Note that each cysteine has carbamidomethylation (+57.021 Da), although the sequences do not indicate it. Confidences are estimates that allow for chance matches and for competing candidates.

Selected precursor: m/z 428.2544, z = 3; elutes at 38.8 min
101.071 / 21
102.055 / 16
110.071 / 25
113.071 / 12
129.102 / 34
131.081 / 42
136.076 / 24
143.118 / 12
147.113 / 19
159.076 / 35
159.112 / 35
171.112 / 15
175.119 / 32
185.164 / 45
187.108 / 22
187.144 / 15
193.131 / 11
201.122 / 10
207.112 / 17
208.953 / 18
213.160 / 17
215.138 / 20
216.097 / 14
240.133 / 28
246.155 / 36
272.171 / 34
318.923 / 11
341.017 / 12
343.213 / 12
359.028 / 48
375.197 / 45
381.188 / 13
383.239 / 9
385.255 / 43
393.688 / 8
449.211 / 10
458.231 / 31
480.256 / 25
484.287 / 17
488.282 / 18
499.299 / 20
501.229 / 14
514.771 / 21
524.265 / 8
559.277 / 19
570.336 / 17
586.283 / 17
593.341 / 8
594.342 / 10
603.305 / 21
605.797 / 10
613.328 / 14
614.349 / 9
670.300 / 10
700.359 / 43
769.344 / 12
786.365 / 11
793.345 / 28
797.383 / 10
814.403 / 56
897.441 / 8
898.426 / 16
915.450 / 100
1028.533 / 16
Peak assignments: 385.255: y3, 175.119: y1, 499.299: y4, 570.336: y5, 102.055: imm. E, 193.131: y3²⁺, 614.349: b5
Top hit: VKKEEVANPLR (90%)
Modified residues: none | Formula: C56H99N17O17 | Bond coverage: 5 of 10
Likely interfering peptide: ASVITNSETHVK/3 at m/z 429.23, with 147.113: y1, 159.076: b2, 383.239: y3, 484.287: y4, 613.328: y5, 700.359: y6, 814.403: y7, 915.450: y8, 1028.533: y9

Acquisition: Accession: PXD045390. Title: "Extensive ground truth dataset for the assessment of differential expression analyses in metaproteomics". Digestion of the proteins employed trypsin. Instrument used: Orbitrap Exploris 480. Fragmentation used: HCD.